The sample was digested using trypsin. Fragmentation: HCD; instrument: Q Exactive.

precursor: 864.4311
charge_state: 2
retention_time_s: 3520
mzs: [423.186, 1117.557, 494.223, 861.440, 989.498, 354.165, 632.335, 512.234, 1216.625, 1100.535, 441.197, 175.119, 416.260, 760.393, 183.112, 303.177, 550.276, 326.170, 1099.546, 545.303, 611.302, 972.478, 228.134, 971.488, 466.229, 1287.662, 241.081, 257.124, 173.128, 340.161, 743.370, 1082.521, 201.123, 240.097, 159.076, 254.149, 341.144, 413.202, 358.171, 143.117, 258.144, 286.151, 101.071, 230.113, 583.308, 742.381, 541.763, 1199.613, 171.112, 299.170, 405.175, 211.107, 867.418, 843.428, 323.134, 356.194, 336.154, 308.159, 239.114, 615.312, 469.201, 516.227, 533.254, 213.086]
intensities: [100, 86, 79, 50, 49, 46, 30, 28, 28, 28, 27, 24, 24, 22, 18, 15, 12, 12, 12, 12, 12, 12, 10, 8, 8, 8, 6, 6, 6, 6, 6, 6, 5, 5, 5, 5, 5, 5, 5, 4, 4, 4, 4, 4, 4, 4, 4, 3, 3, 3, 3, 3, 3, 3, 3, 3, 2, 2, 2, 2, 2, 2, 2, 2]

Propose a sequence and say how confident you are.
(-17.03)-QELSAVQQTQSELQR
Conf.: 99%

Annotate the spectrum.
101.071 → imm Q
143.117 → int AV-CO
159.076 → int SA
171.112 → int AV
173.128 → int LS-CO
175.119 → y(1)
183.112 → int LS-H2O
201.123 → int LS
213.086 → a(2)
228.134 → int VQ
230.113 → int QT
241.081 → b(2)
257.124 → int QQ
258.144 → int SAV
286.151 → y(2)-NH3
299.170 → int AVQ
303.177 → y(2)
326.170 → a(3)
336.154 → b(3)-H2O
340.161 → int QQT-H2O
354.165 → b(3)
356.194 → int VQQ
358.171 → int QQT
413.202 → a(4)
416.260 → y(3)
423.186 → b(4)-H2O
441.197 → b(4)
494.223 → b(5)-H2O
512.234 → b(5)
545.303 → y(4)
550.276 → y(9)-H2O²⁺
583.308 → a(6)
611.302 → b(6)
615.312 → y(5)-NH3
632.335 → y(5)
742.381 → y(6)-H2O
743.370 → y(6)-NH3
760.393 → y(6)
843.428 → y(7)-H2O
861.440 → y(7)
867.418 → b(8)
971.488 → y(8)-H2O
972.478 → y(8)-NH3
989.498 → y(8)
1099.546 → y(9)-H2O
1100.535 → y(9)-NH3
1117.557 → y(9)
1216.625 → y(10)
1287.662 → y(11)

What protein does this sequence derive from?
Aluminum tubes, isoform G (alt, Q960Y8), residues 519 to 533.

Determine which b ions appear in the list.
b2, b3, b4, b5, b6 and b8.

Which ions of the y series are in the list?
y1, y2, y3, y4, y5, y6, y7, y8, y9, y10 and y11.

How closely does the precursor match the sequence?
Computed m/z 864.4316, giving -0.5 ppm error.